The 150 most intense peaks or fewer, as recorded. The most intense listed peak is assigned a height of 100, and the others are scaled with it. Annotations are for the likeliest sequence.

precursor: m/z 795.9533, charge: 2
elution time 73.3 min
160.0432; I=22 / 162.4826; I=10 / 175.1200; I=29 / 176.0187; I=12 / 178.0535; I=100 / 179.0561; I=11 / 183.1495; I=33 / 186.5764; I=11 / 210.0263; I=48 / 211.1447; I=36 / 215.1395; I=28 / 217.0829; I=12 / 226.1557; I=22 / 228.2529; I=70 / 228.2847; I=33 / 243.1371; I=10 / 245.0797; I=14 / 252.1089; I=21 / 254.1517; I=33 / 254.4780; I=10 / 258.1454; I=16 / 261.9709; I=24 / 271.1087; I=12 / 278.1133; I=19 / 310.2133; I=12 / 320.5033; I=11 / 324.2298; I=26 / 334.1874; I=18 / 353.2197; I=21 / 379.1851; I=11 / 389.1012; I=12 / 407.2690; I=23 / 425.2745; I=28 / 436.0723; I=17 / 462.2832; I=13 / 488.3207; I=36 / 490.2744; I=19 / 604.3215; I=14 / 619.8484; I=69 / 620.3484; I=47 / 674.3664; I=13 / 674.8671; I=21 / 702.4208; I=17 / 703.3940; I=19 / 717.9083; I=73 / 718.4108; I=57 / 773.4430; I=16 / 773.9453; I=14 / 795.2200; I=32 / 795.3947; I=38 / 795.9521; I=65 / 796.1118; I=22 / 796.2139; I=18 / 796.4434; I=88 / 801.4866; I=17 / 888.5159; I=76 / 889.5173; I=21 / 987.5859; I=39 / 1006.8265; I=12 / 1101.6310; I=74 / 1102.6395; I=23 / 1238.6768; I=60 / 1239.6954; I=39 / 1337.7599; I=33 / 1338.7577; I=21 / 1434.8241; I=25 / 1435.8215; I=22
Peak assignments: 175.1200 (y1), 488.3207 (y4), 702.4208 (y6), 801.4866 (y7), 888.5159 (y8), 987.5859 (y9), 1101.6310 (y10), 1238.6768 (y11), 619.8484 (y11^2), 1337.7599 (y12), 1434.8241 (y13), 717.9083 (y13^2), 254.1517 (b2), 353.2197 (b3), 490.2744 (b4), 604.3215 (b5), 703.3940 (b6), 226.1557 (a2), 462.2832 (a4), 795.9521 (p^2), 215.1395 (internal LT), 252.1089 (internal HN), 334.1874 (internal PVH), 620.3484 (y11^2 iso1), 718.4108 (y13^2 iso1), 889.5173 (y8 iso1), 1102.6395 (y10 iso1), 1338.7577 (y12 iso1), 1435.8215 (y13 iso1)
Peptide matches: {"[Carbamidomethyl]-VPVHNVSVVDLTVR": "85%"}
Mods: carbamidomethylation on the N-terminus; Formula: C70H119N21O21; Monoisotopic mass: 1589.8889 Da; Error: +2.0 ppm; Explained intensity: 51%; Bonds covered: 10 of 13; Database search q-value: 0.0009

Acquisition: Taxonomy: Temnothorax nylanderi. The study asks how the cestode Anomotaenia brevis changes its ant intermediate host Temnothorax nylanderi, which lives longer and changes behaviour and colour when infected. Haemolymph proteomes of infected ants and uninfected ants were compared to find parasite-secreted proteins and shifts in host proteins. The proteins underwent trypsin digestion. For these measurements the instrument was Q Exactive HF and fragmentation was done by HCD.